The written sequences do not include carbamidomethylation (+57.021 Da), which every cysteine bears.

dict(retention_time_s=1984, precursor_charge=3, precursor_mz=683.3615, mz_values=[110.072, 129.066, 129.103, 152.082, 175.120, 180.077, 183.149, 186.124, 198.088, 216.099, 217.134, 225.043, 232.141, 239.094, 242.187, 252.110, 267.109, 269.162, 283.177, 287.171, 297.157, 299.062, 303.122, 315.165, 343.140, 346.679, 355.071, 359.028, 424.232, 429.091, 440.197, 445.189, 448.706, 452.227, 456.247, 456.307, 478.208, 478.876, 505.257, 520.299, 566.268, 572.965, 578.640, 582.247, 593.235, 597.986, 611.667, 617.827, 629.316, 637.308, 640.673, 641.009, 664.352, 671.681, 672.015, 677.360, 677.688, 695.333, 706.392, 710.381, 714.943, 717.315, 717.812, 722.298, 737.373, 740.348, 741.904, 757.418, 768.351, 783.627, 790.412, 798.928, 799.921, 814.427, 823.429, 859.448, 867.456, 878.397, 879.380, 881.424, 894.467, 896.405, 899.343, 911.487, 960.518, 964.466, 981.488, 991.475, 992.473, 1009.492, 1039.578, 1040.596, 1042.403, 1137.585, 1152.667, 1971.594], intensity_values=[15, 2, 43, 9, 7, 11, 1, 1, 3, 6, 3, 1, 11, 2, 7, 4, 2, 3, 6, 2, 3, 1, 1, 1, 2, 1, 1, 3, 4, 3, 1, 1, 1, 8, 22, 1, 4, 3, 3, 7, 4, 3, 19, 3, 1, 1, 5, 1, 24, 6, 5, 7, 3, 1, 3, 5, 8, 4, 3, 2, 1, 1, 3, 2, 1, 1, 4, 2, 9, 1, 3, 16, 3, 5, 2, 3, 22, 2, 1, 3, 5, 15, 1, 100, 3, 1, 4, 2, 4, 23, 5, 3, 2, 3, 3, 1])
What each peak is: 175.120 [y1 +R] | 629.316 [y5] | 757.418 [y6 +K] | 814.427 [y7 +G] | 911.487 [y8 +P] | 456.247 [y8(2+)] | 1039.578 [y9 +K] | 520.299 [y9(2+)] | 1152.667 [y10 +L] | 706.392 [y12(2+) +MQ] | 741.904 [y13(2+) +A] | 798.928 [y14(2+) +N] | 867.456 [y15(2+) +H] | 611.667 [y16(3+) +V] | 960.518 [y17(2+) +S] | 640.673 [y17(3+)] | 664.352 [y18(3+) +A] | 129.066 [b2 +GA] | 216.099 [b3 +S] | 315.165 [b4 +V] | 452.227 [b5 +H] | 566.268 [b6 +N] | 637.308 [b7 +A] | 768.351 [b8 +M] | 896.405 [b9 +Q] | 448.706 [b9(2+)] | 1009.492 [b10 +L] | 505.257 [b10(2+)] | 1137.585 [b11 +K] | 617.827 [b12(2+) +P] | 710.381 [b14(2+) +GK] | 894.467 [y8-17] | 790.412 [y14-17(2+)] | 198.088 [b3-18] | 297.157 [b4-18] | 878.397 [b9-18] | 879.380 [b9-17] | 440.197 [b9-17(2+)] | 991.475 [b10-18] | 992.473 [b10-17] | 287.171 [a4] | 424.232 [a5] | 677.360 [p-18(3+)] | 677.688 [p-17(3+)] | 186.124 [internal GK] | 242.187 [internal LK] | 252.110 [internal HN] | 283.177 [internal KPG] | 445.189 [internal NAMQ] | 110.072 [imm. H] | 641.009 [y17(3+) iso1]
Peptide candidates:
1. GASVHNAMQLKPGKPNGWR - 99%
Modified residues: none; Precursor error: +4.5 ppm; Explained intensity: 70%; Backbone bonds with an ion: 15 of 18; From protein: ADP-ribosylhydrolase ARH1 (ADPRH, P54922); Protein positions: 101-119; Protein's organism: Homo sapiens; Neutral mass: 2047.063 Da; Stretches of unproven order: P15-W18

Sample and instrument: Taxonomy: Homo sapiens. Which fragmentation method? HCD.